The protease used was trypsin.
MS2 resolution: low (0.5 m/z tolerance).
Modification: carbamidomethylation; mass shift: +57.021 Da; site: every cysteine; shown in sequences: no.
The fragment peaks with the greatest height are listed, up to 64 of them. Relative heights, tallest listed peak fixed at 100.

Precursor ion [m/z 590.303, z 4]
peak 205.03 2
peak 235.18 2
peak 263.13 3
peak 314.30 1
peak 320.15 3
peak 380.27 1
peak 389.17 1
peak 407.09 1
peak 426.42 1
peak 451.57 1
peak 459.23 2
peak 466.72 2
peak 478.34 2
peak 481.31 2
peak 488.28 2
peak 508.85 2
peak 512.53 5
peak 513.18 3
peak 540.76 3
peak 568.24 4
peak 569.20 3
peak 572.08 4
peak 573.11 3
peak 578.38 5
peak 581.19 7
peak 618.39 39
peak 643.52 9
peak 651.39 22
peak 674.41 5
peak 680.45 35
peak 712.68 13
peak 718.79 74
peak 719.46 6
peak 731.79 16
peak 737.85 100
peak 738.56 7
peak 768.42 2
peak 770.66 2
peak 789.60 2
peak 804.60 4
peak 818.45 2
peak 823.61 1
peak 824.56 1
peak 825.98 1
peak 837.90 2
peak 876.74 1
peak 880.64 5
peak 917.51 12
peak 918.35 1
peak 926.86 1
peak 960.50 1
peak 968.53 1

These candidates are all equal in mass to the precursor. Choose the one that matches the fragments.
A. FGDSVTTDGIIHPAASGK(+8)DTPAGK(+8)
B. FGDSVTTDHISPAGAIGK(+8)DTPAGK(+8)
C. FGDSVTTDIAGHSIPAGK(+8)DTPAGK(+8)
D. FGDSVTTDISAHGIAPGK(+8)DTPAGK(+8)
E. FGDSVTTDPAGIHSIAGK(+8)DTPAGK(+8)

Candidate B. How many b and y ions does each candidate match? 18 for A, 22 for B, 18 for C, 17 for D and 18 for E.

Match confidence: 99%
Ion assignments: 737.85 (y23+++), 718.79 (y22+++), 618.39 (y19+++), 680.45 (y21+++), 651.39 (y20+++), 731.79 (y23-H2O+++), 712.68 (y22-H2O+++), 643.52 (y14++), 578.38 (y6-H2O), 320.15 (b3), 205.03 (b2), 768.42 (y16++), 481.31 (y5)